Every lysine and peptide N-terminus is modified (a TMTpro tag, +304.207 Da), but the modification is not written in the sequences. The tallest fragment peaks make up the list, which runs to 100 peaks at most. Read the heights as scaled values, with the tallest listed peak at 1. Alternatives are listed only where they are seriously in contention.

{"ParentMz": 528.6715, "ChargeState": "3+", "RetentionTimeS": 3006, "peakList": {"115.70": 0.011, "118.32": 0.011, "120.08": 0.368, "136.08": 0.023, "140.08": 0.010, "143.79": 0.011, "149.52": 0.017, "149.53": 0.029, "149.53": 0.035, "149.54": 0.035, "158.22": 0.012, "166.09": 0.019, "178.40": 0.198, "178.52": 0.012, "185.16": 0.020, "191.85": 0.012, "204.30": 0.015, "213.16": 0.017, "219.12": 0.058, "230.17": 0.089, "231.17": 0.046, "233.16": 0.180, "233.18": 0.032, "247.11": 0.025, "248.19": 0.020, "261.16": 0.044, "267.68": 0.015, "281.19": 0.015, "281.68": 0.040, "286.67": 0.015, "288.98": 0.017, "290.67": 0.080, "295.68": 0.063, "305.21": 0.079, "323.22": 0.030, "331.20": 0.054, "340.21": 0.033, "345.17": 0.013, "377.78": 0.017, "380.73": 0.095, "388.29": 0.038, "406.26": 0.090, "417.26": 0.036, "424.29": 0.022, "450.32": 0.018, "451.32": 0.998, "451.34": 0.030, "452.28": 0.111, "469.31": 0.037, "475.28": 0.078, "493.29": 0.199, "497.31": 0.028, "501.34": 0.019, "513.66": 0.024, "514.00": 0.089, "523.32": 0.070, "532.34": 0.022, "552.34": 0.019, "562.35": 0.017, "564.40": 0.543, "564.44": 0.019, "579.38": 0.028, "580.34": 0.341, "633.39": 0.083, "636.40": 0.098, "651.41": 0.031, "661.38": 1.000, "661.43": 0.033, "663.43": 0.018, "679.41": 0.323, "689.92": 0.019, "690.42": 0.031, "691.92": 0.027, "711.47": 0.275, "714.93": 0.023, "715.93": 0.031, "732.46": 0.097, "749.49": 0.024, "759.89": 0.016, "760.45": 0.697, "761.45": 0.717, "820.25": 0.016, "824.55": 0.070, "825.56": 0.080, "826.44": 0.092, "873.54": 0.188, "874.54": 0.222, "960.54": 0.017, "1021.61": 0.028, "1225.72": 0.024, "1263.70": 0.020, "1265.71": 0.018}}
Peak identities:
b4+ 661.38
y1+ 451.32
b5+ 760.45
y2+ 564.40
immonium F 120.08
y3+ 711.47
b2+ 493.29
b6+ 873.54
int LF-CO 233.16
a5+ 732.46
b1+ 406.26
a4+ 633.39
whole tag 305.21
b2-H2O+ 475.28
y4+ 824.55
int LF 261.16
int VL-CO 185.16
int VL 213.16
a3+ 562.35
Sequences that fit:
1. TSPAVLFIK: 0.99
PTMs: only the fixed ones; Chemical formula: C63[13C]14H128N12[15N]4O18; Intensity explained: 55%; Protein match: Pheromone-regulated membrane protein 4 (PRM4, Q12498); Position in protein: 166-174; Taxon: Saccharomyces cerevisiae; Observed mass: 1582.993 Da

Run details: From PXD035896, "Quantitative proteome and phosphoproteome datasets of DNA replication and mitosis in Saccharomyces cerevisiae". The material is from Saccharomyces cerevisiae. The study profiles proteome and phosphoproteome changes during S-phase progression and mitotic arrest in budding yeast. Triplicate cultures were synchronized in G1 with alpha factor and released into fresh medium (harvested at 30 and 40 min, early and late S-phase) or into nocodazole (harvested at 90 min, mitotic arrest). Samples were multiplexed with TMT isobaric tags. Experimental condition: strain: W303; material: cells; genotype: wild type; medium: YEPD (yeast extract, peptone, glucose); method: TMT isobaric labelling. Proteolysis was carried out with trypsin. Spectra were acquired by HCD fragmentation.